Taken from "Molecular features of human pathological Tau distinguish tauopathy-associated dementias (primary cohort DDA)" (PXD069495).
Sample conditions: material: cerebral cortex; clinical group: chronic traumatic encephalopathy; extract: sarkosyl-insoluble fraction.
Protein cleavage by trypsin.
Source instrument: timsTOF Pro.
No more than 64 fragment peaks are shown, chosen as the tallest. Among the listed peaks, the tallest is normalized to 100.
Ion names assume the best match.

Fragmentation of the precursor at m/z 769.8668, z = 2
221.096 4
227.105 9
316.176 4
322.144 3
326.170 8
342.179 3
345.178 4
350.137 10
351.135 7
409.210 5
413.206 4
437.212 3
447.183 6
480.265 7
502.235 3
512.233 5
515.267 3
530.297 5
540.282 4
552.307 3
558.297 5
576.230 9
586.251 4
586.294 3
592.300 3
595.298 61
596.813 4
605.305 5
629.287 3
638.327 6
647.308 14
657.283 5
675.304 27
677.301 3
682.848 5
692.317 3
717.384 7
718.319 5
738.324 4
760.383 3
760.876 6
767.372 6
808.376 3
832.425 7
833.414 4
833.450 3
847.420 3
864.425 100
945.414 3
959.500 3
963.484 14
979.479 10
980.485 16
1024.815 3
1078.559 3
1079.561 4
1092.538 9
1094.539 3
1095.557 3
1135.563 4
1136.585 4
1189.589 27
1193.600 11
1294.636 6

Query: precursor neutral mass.
That works out to 1537.719 Da: (m/z − 1.00728) × 2.

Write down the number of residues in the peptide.
13 residues in total.

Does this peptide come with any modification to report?
No, there is none to report.

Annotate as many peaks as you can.
y3 (480.265), y5 (638.327), y6 (767.372), y7 (864.425), y8 (963.484), y9 (1092.538), y10 (1189.589), y10++ (595.298), b2 (221.096), b3 (350.137), b4 (447.183), b5 (576.230), b6 (675.304), y10-H2O++ (586.294), b6-H2O (657.283), a3 (322.144), a6 (647.308), int(EP) (227.105), int(PEV) (326.170), int(VPES) (413.206), int(PESAFW) (718.319)

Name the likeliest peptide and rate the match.
* YGEPEVPESAFWK 0.99

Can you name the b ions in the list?
b2, b3, b4, b5 and b6.

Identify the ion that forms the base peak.
m/z 864.425 is assigned as y7, that is, the last 7 residues (PESAFWK), charge 1+.

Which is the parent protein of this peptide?
Ryanodine receptor 2 (RYR2, Q92736), residues 4470 to 4482.